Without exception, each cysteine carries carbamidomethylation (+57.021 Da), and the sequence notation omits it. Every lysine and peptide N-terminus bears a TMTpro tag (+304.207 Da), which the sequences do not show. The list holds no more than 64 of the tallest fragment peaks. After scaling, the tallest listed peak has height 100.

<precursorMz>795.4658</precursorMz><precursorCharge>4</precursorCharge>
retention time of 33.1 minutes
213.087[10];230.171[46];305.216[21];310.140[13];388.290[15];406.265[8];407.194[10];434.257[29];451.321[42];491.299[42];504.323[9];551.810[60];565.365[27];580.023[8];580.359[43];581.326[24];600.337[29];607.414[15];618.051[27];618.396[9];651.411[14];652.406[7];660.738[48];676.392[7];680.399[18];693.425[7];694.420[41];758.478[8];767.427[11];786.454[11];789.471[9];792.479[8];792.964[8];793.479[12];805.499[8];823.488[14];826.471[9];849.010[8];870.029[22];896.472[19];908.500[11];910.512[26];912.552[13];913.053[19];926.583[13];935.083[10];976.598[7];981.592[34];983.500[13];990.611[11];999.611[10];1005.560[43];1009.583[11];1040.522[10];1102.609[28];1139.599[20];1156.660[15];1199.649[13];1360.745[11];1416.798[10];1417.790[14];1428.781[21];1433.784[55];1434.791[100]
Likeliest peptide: KEDPKVELQPPPDVENK [0.90]
Theoretical neutral mass: 3177.8392 Da
Error: -1.6 ppm
Matched intensity: 49%
Source protein: MAP7 domain-containing protein 2 (Map7d2, A2AG50)
Protein positions: 608-624
Observed mass: 3177.834 Da
Residues the ladder does not order: K1-D3, P4-K5
Explained peaks:
| m/z | ion |
|---|---|
| 551.810 | y7²⁺ |
| 660.738 | b9³⁺ |
| 1005.560 | y6 |
| 580.359 | b7³⁺ |
| 451.321 | y1 |
| 491.299 | b3²⁺ |
| 694.420 | y3 |
| 981.592 | b3 |
| 600.337 | y8²⁺ |
| 1102.609 | y7 |
| 565.365 | y2 |
| 618.051 | b8³⁺ |
| 870.029 | b7²⁺ |
| 305.216 | intact tag |
| 310.140 | int PPD |
| 1199.649 | y8 |
| 926.583 | b8²⁺ |
| 793.479 | y4 |
| 908.500 | y5 |
| 990.611 | b9²⁺ |
| 407.194 | int PPPD |
| 213.087 | int DP |
| 504.323 | b5³⁺ |
| 758.478 | int PKVE |
| 805.499 | b6²⁺ |
| 676.392 | y3-H2O |

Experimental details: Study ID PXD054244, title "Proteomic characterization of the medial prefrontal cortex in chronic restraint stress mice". Taxonomy: Mus musculus. The proteins were cleaved with trypsin. Data acquired on Orbitrap Fusion Lumos.